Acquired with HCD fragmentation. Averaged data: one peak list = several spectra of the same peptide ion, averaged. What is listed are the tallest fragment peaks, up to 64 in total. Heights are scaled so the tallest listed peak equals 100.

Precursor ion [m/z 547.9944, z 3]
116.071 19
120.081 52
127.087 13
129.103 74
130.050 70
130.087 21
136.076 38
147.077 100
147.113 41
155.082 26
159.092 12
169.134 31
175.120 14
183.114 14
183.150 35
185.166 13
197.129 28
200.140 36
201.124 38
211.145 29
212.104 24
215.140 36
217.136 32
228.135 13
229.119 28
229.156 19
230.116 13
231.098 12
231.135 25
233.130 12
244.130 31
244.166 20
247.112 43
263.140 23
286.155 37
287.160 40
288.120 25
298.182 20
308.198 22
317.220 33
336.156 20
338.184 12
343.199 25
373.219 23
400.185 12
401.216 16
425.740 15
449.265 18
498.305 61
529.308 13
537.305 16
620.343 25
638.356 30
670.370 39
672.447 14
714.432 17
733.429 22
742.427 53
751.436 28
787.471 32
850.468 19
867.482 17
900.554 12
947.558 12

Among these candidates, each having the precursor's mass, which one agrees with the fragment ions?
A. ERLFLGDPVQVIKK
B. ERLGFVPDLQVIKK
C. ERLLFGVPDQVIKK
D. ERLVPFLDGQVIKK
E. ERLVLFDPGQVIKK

It's D: ERLVPFLDGQVIKK. Match counts for b and y ions: 2 for A, 2 for B, 2 for C, 8 for D and 4 for E.

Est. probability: 0.99
Matched peaks:
* 147.113 = y(1)+
* 672.447 = y(6)+
* 787.471 = y(7)+
* 900.554 = y(8)+
* 286.155 = b(2)+
* 498.305 = b(4)+
* 298.182 = b(5)++
* 742.427 = b(6)+
* 129.103 = y(1)-H2O+
* 130.087 = y(1)-NH3+
* 714.432 = a(6)+
* 120.081 = Imm-F